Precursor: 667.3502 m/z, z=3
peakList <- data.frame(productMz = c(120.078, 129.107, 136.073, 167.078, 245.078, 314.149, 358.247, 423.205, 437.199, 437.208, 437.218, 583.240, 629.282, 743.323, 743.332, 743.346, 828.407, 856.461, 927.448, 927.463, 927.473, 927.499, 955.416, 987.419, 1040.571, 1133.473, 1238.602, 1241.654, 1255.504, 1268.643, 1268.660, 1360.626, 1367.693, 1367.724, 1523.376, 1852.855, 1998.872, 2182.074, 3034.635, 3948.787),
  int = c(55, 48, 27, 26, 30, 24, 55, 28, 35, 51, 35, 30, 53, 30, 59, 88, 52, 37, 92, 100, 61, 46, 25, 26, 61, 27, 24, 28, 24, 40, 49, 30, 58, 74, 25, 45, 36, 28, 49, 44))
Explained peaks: 437.199: y(4), 629.282: b(5), 743.332: b(6) +N, 927.448: b(8) +IA, 1268.643: b(11) +IID, 1367.724: b(12) +V, 120.078: immonium F
Leading candidate: IREDDNIAIIDVPVPSFS
Match confidence: probable
Molecular formula: C89H142N22O30
Theoretical neutral mass: 1999.0262 Da
Observed mass: 1999.029 Da

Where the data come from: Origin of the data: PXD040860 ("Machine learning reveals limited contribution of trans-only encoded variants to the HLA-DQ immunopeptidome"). The sample derives from Homo sapiens. A protease was not used on the sample before the peptides were measured. The instrument in this experiment was TripleTOF 5600.